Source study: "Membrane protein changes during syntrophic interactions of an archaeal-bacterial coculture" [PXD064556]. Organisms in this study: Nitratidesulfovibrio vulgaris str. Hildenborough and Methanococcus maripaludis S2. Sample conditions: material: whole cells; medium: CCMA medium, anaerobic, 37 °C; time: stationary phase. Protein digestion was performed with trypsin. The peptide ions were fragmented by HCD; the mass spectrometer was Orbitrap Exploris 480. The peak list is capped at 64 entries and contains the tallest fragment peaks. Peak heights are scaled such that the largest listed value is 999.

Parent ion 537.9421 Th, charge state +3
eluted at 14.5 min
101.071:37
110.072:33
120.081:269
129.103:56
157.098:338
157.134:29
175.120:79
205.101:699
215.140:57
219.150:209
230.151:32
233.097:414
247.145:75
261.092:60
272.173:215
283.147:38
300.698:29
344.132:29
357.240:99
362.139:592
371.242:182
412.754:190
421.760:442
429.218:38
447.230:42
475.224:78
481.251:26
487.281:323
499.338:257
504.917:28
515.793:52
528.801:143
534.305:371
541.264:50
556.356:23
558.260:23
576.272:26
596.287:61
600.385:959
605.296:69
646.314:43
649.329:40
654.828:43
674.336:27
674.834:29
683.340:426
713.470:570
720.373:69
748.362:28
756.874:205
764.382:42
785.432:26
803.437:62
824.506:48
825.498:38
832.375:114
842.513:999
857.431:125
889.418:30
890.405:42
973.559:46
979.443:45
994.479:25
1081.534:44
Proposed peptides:
1) VFGVQSHHADPVYR (very high)
Formula: C73H106N22O20
Calculated mass: 1610.7954 Da
Mass error: +5.6 ppm
Share of listed intensity explained: 24%
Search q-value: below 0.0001
From protein: Threonine synthase (thrC, Q726E3)
Protein positions: 283-296
Observed mass: 1610.804 Da
Peak identities:
101.071:37 = imm. Q
110.072:33 = imm. H
120.081:269 = imm. F
129.103:56 = ?
157.098:338 = ?
157.134:29 = ?
175.120:79 = y1
205.101:699 = ?
215.140:57 = ?
219.150:209 = a2
230.151:32 = ?
233.097:414 = ?
247.145:75 = b2
261.092:60 = ?
272.173:215 = ?
283.147:38 = ?
300.698:29 = ?
344.132:29 = ?
357.240:99 = ?
362.139:592 = ?
371.242:182 = ?
412.754:190 = ?
421.760:442 = ?
429.218:38 = y7++
447.230:42 = ?
475.224:78 = ?
481.251:26 = ?
487.281:323 = ?
499.338:257 = ?
504.917:28 = y13+++
515.793:52 = ?
528.801:143 = ?
534.305:371 = y4
541.264:50 = y9++
556.356:23 = ?
558.260:23 = ?
576.272:26 = ?
596.287:61 = y10-H2O++
600.385:959 = ?
605.296:69 = y10++
646.314:43 = y11-NH3++
649.329:40 = y5
654.828:43 = y11++
674.336:27 = y12-H2O++
674.834:29 = y12-H2O++ iso1
683.340:426 = y12++
713.470:570 = ?
720.373:69 = y6
748.362:28 = y13-NH3++
756.874:205 = y13++
764.382:42 = ?
785.432:26 = ?
803.437:62 = ?
824.506:48 = ?
825.498:38 = ?
832.375:114 = ?
842.513:999 = ?
857.431:125 = y7
889.418:30 = ?
890.405:42 = ?
973.559:46 = ?
979.443:45 = ?
994.479:25 = ?
1081.534:44 = ?
Likely interfering peptide: TMEITKVPR [z=2] - b2 233.097, y2 272.173, b3 362.139, y3 371.242, b4 475.224, y4 499.338, b5 576.272, y5 600.385, y6 713.470, b7 803.437, y7 842.513, y8 973.559